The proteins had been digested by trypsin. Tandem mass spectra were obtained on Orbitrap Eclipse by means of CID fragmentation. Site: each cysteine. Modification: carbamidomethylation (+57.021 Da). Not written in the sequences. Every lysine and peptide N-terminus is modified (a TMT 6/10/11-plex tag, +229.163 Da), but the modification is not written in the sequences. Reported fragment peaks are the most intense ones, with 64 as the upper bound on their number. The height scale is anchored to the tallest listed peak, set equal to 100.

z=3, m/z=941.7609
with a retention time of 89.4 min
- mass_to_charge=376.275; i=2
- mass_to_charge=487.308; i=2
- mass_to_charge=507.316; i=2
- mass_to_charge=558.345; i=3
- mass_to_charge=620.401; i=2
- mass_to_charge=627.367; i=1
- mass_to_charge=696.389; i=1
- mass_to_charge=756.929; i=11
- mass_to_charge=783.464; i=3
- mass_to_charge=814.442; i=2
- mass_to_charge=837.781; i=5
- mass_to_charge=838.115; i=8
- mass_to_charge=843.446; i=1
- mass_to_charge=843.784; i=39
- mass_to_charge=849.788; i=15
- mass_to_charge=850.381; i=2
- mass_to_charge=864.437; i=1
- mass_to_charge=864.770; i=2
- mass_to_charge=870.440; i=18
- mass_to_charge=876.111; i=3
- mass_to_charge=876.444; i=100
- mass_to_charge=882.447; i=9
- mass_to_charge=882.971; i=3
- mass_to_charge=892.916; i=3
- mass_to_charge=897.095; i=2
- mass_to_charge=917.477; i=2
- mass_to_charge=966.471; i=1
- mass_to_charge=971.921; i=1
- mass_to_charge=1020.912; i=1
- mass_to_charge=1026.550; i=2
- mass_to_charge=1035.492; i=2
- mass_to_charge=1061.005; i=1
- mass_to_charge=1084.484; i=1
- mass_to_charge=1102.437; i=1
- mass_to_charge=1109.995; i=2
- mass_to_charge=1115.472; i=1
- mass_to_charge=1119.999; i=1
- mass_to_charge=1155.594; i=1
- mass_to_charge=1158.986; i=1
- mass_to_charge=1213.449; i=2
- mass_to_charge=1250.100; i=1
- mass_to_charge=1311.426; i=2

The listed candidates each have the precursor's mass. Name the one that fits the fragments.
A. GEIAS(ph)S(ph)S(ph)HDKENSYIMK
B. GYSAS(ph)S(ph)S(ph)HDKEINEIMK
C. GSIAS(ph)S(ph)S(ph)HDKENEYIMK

GSIAS(ph)S(ph)S(ph)HDKENEYIMK, option C.

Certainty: 99%
Fragment assignments: 376.275 (y1); 487.308 (b3); 507.316 (y2); 558.345 (b4); 620.401 (y3); 627.367 (b5-H3PO4); 756.929 (y8++); 783.464 (y4); 814.442 (y9++); 850.381 (b11-H3PO4++); 882.971 (y10++); 917.477 (y11-H3PO4++); 966.471 (y11++); 971.921 (b13-H3PO4++); 1020.912 (b13++); 1026.550 (y6); 1084.484 (y13-H3PO4++); 1102.437 (b14++); 1109.995 (b15-H3PO4++); 1119.999 (y14-H3PO4++); 1155.594 (y7); 1158.986 (b15++); 1213.449 (b9-H3PO4); 1311.426 (b9)